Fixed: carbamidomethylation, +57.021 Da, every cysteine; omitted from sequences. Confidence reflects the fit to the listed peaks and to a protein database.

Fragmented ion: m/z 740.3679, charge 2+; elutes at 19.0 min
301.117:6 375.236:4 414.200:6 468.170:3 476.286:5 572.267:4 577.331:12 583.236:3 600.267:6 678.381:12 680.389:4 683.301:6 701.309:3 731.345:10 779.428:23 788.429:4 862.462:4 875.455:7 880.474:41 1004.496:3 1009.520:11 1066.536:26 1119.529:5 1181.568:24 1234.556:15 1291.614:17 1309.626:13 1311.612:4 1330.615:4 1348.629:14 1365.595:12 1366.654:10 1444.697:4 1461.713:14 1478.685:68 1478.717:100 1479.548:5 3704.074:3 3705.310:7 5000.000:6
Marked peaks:
internal GQD: 301.117
y3+: 375.236
b4+: 414.200
y4+: 476.286
a6+: 572.267
y5+: 577.331
b6-NH3+: 583.236
b6+: 600.267
y6+: 678.381
b7-H2O+: 683.301
b7+: 701.309
y7+: 779.428
y8-H2O+: 862.462
y8+: 880.474
y9+: 1009.520
y10+: 1066.536
y11+: 1181.568
y12-H2O+: 1291.614
y12+: 1309.626
y13-H2O+: 1348.629
y13+: 1366.654
Leading candidate: IGQDGETTTTTTVR
Confidence: 99%
Chemical formula: C59H102N18O26
Monoisotopic mass: 1478.7213 Da
Error: -0.0 ppm
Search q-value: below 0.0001
Measured neutral mass: 1478.721 Da

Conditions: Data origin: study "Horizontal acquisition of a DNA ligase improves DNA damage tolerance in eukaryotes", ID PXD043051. Biological source: Adineta vaga. Sample conditions: material: whole animal soluble protein extract. The digest was prepared with trypsin. The instrument was timsTOF Pro.